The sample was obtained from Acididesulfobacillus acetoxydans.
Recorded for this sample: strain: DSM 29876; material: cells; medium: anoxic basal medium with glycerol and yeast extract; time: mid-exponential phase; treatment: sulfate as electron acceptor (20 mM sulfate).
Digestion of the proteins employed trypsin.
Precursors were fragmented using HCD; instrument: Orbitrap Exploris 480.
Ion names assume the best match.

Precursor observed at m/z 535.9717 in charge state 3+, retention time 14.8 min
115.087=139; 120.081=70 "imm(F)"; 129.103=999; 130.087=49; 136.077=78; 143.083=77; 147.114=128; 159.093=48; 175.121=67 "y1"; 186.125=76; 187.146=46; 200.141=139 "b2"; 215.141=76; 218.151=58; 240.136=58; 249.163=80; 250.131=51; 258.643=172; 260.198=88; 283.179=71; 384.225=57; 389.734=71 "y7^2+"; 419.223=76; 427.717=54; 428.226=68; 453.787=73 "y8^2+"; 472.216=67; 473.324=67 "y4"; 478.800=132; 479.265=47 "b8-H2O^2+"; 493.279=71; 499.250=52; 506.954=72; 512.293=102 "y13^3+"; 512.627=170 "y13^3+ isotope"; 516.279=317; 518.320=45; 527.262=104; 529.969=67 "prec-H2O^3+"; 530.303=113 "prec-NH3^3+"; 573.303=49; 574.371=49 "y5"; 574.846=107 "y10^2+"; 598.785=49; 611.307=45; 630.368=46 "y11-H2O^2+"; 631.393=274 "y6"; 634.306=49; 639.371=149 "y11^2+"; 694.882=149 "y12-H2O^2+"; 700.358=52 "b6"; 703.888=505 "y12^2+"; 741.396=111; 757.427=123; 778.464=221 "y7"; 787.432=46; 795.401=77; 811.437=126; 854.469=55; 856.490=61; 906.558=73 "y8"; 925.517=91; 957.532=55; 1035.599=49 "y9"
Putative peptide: AKEELEKFGTGKLR
Estimated confidence: 0.99
Also possible: nothing close
PTMs: none; Precursor mass error: +2.9 ppm; Matched intensity: 38%; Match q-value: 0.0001; Order taken from the database: G11-L13
Probable second peptide in the scan: ITVLAGPSGAGK/2 at m/z 535.82, with 147.114 y1, 215.141 b2, 516.279 y6, 573.303 y7, 757.427 y9, 856.490 y10